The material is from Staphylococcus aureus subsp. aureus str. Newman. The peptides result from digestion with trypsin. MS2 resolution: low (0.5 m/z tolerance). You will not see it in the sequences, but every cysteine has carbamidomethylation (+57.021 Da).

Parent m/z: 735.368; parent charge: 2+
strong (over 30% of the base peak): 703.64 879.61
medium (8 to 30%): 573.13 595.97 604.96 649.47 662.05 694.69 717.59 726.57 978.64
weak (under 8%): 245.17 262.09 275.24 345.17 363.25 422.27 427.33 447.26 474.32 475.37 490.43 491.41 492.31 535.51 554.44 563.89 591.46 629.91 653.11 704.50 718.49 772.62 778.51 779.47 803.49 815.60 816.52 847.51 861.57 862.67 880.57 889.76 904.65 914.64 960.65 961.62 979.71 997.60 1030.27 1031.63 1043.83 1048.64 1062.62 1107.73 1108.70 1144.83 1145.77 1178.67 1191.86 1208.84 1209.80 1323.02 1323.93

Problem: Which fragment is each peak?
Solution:
| m/z | ion |
|---|---|
| 422.27 | y3 |
| 535.51 | y4 |
| 649.47 | y5 |
| 778.51 | y6 |
| 879.61 | y7 |
| 978.64 | y8 |
| 1107.73 | y9 |
| 554.44 | y9++ |
| 1208.84 | y10 |
| 604.96 | y10++ |
| 662.05 | y11++ |
| 262.09 | b2 |
| 363.25 | b3 |
| 492.31 | b4 |
| 591.46 | b5 |
| 1048.64 | b9 |
| 861.57 | y7-H2O |
| 960.65 | y8-H2O |
| 961.62 | y8-NH3 |
| 595.97 | y10-H2O++ |
| 245.17 | b2-NH3 |
| 345.17 | b3-H2O |
| 474.32 | b4-H2O |
| 803.49 | b7-H2O |
| 726.57 | precursor-H2O++ |
| 779.47 | y6 M+1 |
| 880.57 | y7 M+1 |
| 979.71 | y8 M+1 |
| 1108.70 | y9 M+1 |
| 1209.80 | y10 M+1 |

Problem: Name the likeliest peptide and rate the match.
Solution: FNTEVTENLM(+15.99)KK
Posterior probability: 0.99

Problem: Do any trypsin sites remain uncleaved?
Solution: Yes, 1: after K11.

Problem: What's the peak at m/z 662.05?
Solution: Identity of m/z 662.05: y11++ - the last 11 residues (NTEVTENLMKK), charge 2+.

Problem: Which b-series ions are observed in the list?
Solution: b2, b3, b4, b5 and b9.

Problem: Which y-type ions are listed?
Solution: y3, y4, y5, y6, y7, y8, y9, y10 and y11.